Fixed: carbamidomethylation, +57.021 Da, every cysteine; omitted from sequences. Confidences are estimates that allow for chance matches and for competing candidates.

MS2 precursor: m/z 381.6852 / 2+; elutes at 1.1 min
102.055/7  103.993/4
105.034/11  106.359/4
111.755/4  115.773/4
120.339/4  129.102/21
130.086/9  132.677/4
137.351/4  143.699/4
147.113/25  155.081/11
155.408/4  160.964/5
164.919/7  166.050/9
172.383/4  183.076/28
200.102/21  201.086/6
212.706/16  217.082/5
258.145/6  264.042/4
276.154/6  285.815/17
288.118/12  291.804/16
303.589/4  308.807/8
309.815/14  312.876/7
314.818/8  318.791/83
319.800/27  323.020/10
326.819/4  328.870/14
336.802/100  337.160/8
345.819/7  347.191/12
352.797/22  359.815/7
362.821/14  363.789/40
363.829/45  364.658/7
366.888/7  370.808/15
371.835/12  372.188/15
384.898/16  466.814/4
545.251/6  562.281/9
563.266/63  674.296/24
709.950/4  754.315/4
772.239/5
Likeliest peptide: AQSEAEK, 90%
Intensity explained: 27%
Bonds covered: 4 of 6
Measured neutral mass: 761.356 Da
Order not shown by the fragments: A1-Q2, S3-E4
Annotated peaks: y5 = 563.266 | b2-NH3 = 183.076 | y1 = 147.113 | y6-NH3 = 674.296 | y1-H2O = 129.102 | b2 = 200.102 | internal-SEA = 288.118 | y3 = 347.191 | y1-NH3 = 130.086 | y6-H2O^2+ = 337.160 | Imm-E = 102.055 | y2-H2O = 258.145 | y5-H2O = 545.251 | y2 = 276.154

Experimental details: The sample was sourced from Mus musculus. Methanol-fixed infected cells (2 h post-infection) stained for GBP2 and T. gondii; AutoSTOMP 2-photon photo-biotinylation of target regions; urea/SDS lysis, streptavidin bead enrichment, SDS elution, trypsin digestion; label-free LC-MS/MS on Q Exactive HF. Sample conditions: strain: T. gondii ME49 expressing GFP and luciferase; material: bone marrow-derived dendritic cells; treatment: Toxoplasma gondii infection; time: 2 h post-infection. Proteins were proteolysed with trypsin. Tandem mass spectra were obtained on Q Exactive HF by means of HCD fragmentation.